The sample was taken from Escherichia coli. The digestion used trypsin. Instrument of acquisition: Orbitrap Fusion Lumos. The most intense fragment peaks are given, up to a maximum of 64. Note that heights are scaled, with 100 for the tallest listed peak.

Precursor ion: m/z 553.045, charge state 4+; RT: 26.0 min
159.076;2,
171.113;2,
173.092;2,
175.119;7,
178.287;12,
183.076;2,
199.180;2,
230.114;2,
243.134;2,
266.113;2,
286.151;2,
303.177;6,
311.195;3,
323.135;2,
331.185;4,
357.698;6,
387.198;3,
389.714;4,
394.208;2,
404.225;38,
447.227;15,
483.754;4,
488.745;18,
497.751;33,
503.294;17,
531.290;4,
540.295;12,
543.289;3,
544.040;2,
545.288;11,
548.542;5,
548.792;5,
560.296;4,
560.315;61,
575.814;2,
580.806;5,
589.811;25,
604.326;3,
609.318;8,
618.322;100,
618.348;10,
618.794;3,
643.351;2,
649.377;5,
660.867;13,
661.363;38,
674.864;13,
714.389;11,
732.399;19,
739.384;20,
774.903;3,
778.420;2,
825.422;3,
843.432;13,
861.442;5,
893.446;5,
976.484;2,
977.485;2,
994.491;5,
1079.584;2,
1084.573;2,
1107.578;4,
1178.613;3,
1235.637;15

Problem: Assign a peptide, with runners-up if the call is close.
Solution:
  IIREHEDTLAGIEATGVTQR | 0.99

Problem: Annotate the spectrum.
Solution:
159.08: internal TG
171.11: internal GI
173.09: internal AT
175.12: y1
199.18: a2
230.11: internal TQ
243.13: internal IE
286.15: y2-NH3
303.18: y2
331.19: y6++
357.70: y7-H2O++
387.20: y3-NH3
389.71: b6++
404.23: y3
447.23: b7++
488.75: b8-H2O++
497.75: b8++
503.29: y4
543.29: y5-NH3
545.29: b9-H2O++
548.54: parent-H2O++++
548.79: parent-NH3++++
560.32: y5
580.81: b10-H2O++
589.81: b10++
609.32: b11-H2O++
618.32: b11++
643.35: y6-H2O
649.38: b5
661.36: y6
674.86: b12++
714.39: y7-H2O
732.40: y7
739.38: b13++
774.90: b14++
778.42: b6
825.42: b15++
843.43: y8-H2O
861.44: y8
893.45: b7
976.48: b8-H2O
977.49: b8-H2O M+1
994.49: b8
1079.58: a9
1084.57: y11-H2O
1107.58: b9
1178.61: b10
1235.64: b11

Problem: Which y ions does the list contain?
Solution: y1, y2, y3, y4, y5, y6, y7 and y8.

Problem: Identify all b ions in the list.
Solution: b5, b6, b7, b8, b9, b10, b11, b12, b13, b14 and b15.

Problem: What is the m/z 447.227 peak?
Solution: The annotation at m/z 447.227 is b7++, which stands for the first 7 residues (IIREHED), charge 2+.